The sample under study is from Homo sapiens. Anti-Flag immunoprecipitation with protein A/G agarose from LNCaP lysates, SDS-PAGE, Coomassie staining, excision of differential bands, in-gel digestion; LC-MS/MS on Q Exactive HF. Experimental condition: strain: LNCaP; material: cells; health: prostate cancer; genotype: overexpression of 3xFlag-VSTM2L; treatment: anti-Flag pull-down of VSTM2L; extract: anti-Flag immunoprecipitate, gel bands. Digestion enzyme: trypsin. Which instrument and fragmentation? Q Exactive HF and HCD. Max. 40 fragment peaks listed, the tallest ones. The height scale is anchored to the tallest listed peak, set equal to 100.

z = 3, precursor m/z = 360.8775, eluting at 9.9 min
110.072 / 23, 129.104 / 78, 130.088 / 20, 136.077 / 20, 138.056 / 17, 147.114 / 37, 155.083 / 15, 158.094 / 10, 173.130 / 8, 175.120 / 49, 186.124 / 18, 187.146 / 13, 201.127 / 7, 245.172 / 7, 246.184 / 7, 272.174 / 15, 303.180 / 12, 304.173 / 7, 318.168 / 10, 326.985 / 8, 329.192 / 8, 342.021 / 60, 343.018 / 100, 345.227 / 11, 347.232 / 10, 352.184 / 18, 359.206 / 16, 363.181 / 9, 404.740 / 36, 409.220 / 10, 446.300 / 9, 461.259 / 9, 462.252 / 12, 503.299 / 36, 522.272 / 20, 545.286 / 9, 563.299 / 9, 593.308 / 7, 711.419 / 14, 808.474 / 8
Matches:
* GKSPAHLKDK, probability 0.90
Modifications: none
Molecular formula: C47H81N15O14
Share of listed intensity explained: 34%
Bonds covered: 4 of 9
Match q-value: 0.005
Protein match: Rho guanine nucleotide exchange factor 18 (ARHGEF18, Q6ZSZ5)
Location: 276-285
Observed mass: 1079.611 Da
Residues the ladder does not order: G1-K2, A5-D9
Fragment matches:
110.072: H immonium
129.104: y1-H2O
130.088: y1-NH3
147.114: y1
186.124: b2
404.740: y7^2
503.299: y9-H2O^2
711.419: y6
808.474: y7